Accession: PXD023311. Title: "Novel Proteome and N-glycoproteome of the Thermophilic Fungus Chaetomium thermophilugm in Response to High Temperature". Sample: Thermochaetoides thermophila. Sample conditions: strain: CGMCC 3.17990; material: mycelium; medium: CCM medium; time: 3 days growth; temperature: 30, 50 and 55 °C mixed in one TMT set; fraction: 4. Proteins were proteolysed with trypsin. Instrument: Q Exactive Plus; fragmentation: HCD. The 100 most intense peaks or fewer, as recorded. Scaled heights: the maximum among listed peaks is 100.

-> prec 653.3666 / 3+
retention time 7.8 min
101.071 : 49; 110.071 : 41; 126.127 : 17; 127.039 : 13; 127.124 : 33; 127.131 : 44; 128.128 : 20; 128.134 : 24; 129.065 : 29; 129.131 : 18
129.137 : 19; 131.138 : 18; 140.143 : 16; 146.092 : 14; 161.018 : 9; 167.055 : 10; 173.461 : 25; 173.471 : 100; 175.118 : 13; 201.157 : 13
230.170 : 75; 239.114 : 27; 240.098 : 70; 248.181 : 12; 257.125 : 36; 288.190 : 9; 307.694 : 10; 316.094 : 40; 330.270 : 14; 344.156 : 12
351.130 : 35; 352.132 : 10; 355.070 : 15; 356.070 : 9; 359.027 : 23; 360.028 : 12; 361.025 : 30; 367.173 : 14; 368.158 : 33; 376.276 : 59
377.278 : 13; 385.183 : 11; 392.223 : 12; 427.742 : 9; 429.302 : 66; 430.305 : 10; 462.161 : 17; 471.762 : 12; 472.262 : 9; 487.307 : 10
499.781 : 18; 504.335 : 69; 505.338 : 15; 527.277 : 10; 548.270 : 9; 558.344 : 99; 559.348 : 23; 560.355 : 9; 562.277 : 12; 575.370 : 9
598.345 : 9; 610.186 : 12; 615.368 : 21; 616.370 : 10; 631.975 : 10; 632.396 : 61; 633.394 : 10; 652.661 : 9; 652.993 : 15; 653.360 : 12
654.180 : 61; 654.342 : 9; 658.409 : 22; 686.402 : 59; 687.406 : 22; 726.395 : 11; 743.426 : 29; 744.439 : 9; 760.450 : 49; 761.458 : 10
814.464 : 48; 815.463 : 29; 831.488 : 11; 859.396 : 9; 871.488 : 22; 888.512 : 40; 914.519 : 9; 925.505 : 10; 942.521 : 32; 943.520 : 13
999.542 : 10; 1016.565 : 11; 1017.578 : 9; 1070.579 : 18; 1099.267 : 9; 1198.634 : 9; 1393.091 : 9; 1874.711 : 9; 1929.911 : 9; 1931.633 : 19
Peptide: K[TMT6plex]AEQQQQQQQQK[TMT6plex] (0.98)
Matched intensity: 57%
Bonds covered: 10 of 11
Protein match: Heat shock protein 70-like protein (CTHT_0015230, G0S1X9)
Organism: Chaetomium thermophilum
Peaks accounted for: 101.071 Q immonium, 126.127 reporter ion, 127.124 reporter ion, 127.131 reporter ion, 128.128 reporter ion, 128.134 reporter ion, 129.131 reporter ion, 129.137 reporter ion, 131.138 reporter ion, 230.170 intact tag, 330.270 a1, 376.276 y1, 377.278 y1 iso1, 385.183 internal QQQ, 429.302 b2, 430.305 b2 iso1, 471.762 b6^2, 472.262 b6^2 iso1, 487.307 y2-17, 504.335 y2, 505.338 y2 iso1, 527.277 b7-17^2, 558.344 b3, 559.348 b3 iso1, 560.355 b3 iso2, 615.368 y3-17, 616.370 y3-17 iso1, 632.396 y3, 633.394 y3 iso1, 653.360 prec^3, 658.409 a4, 686.402 b4, 687.406 b4 iso1, 743.426 y4-17, 760.450 y4, 761.458 y4 iso1, 814.464 b5, 815.463 b5 iso1, 871.488 y5-17, 888.512 y5, 914.519 a6, 942.521 b6, 943.520 b6 iso1, 999.542 y6-17, 1016.565 y6, 1017.578 y6 iso1, 1070.579 b7, 1198.634 b8